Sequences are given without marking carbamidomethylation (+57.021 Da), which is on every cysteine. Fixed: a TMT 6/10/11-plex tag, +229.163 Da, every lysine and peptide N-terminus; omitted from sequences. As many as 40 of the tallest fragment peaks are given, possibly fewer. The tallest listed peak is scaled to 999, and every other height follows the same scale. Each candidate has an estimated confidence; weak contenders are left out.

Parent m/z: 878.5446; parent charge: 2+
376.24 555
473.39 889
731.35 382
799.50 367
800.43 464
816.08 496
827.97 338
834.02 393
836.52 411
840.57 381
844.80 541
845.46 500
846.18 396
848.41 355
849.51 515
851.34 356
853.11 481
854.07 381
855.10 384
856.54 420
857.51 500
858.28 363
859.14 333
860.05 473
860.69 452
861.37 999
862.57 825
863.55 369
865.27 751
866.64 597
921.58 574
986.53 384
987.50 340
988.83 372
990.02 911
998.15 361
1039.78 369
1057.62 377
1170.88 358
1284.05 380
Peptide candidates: {"AFIAVYYLLPK": "very high, 99%"}
Modified residues: only the fixed ones
Elemental formula: C83[13C]8H140N14[15N]2O18
Theoretical neutral mass: 1755.0741 Da
Error: +0.3 ppm
Explained intensity: 18%
Taxon: Homo sapiens
Precursor neutral mass: 1755.075 Da
Order not shown by the fragments: A1-V5
Annotated peaks: 376.24 is y1; 473.39 is y2; 862.57 is y5; 731.35 is b5; 1057.62 is b7; 863.55 is y5 iso1

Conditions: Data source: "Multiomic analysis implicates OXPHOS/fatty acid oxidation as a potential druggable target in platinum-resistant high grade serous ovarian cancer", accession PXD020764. The sample under study is from Homo sapiens. The sample: material: cells; health: high grade serous ovarian cancer; extract: acetyl-lysine peptide enrichment (acetylome); multiplexed conditions: cell line pairs (platinum-sensitive and resistant), carboplatin 8 h, 24 h or vehicle, plus bridge channel. Peptides were produced with trypsin as the protease. Measured on Orbitrap Fusion (CID). Expect fragment mass errors of up to 0.5 m/z.